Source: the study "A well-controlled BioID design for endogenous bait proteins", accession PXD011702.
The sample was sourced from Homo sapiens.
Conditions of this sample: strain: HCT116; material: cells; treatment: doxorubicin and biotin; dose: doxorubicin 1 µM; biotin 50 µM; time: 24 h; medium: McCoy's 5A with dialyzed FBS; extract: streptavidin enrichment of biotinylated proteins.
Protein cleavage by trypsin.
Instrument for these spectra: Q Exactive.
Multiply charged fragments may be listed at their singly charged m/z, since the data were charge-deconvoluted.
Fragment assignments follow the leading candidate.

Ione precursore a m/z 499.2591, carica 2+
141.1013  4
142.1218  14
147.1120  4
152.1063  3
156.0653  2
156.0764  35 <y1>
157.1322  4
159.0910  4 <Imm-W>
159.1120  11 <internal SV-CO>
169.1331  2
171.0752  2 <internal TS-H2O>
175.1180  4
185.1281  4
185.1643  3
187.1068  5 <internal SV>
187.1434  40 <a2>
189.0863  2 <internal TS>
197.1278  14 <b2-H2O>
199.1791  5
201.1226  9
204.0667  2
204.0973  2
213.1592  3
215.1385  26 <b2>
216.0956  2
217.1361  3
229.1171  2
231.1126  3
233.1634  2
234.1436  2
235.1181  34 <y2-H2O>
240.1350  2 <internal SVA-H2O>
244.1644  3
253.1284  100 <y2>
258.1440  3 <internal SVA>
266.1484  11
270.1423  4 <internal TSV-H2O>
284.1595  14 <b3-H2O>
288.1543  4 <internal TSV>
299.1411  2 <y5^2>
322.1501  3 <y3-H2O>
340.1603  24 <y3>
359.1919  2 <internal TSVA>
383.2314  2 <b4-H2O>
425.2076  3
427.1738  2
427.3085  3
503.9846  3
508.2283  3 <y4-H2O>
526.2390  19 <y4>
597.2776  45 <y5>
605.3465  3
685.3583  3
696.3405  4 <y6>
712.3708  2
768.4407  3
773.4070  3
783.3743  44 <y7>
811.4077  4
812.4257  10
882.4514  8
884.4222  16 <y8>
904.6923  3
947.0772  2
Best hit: ITSVAWSPH [very strong, 99%]
Mods: none
Molecular formula: C46H68N12O13
Calculated mass: 996.5029 Da
Precursor error: +0.8 ppm
Backbone bonds with an ion: 8 of 8
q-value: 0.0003
From protein: Gem-associated protein 5 (GEMIN5, Q8TEQ6)
Protein's organism: Homo sapiens
Observed mass: 996.504 Da
Termini: one end was not made by the enzyme